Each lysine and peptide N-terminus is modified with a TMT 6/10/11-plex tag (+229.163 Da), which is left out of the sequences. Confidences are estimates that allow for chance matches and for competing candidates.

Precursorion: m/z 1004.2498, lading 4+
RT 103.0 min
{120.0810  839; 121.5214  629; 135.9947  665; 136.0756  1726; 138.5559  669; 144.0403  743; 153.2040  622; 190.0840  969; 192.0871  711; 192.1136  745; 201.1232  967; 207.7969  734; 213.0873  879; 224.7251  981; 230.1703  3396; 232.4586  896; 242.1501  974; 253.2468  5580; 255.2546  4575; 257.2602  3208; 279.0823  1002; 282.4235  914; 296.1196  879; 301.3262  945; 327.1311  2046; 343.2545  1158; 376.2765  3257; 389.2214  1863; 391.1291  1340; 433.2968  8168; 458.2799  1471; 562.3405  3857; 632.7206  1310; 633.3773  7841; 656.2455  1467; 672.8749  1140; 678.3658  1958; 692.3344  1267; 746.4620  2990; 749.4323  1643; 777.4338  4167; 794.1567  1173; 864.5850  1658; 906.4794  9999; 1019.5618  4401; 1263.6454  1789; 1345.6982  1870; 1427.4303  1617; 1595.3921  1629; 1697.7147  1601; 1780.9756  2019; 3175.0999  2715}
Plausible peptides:
1. LDYGVELQDTVMM(+15.99)GADYYQTESEIASLLAEGK, 45%
2. LDYGVELQDTVM(+15.99)MGADYYQTESEIASLLAEGK, 45%
Fragment assignments, taking the likeliest candidate:
376.2765: y1 +K
433.2968: y2 +G
562.3405: y3 +E
633.3773: y4 +A
746.4620: y5 +L
343.2545: b1 +L
458.2799: b2 +D
678.3658: b4 +YG
777.4338: b5 +V
906.4794: b6 +E
1019.5618: b7 +L
201.1232: internal TV
242.1501: internal LQ
279.0823: internal MM(+15.99)
391.1291: internal M(+15.99)GAD
136.0756: immonium Y
230.1703: cleaved tag

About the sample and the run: Source species: Lathyrus oleraceus subsp. oleraceus. Experimental condition: material: seed protein isolate. Digest: trypsin. Spectrometer: Q Exactive.